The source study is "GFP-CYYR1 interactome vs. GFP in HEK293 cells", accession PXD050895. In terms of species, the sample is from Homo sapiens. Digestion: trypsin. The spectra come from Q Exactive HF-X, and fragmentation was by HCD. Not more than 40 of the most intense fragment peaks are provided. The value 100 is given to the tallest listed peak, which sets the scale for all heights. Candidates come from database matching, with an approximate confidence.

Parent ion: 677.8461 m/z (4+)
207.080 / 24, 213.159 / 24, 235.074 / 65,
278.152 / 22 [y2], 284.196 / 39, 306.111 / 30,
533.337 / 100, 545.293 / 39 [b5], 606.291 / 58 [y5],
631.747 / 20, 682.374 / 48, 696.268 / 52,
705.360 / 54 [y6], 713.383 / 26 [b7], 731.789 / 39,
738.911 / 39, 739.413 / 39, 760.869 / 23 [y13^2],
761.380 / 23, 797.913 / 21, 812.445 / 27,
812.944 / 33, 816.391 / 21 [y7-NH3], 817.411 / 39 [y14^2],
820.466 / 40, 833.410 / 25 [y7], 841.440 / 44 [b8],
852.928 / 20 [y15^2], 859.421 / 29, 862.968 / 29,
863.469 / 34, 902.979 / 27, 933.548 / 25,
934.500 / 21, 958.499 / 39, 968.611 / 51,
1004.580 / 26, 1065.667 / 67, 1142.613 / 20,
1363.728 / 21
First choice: KDLSTPAQYALMEKDALQVAQEMK (confidence 0.90)
Mass error: -0.3 ppm
Cleavages seen: 10 of 23
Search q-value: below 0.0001
From protein: Ras-related protein Rab-34 (RAB34, Q9BZG1)
Protein positions: 168-191
Taxon: Homo sapiens
Residues whose order the peaks leave open: K1-T5, P6-A7, M12-L17, A20-E22, M23-K24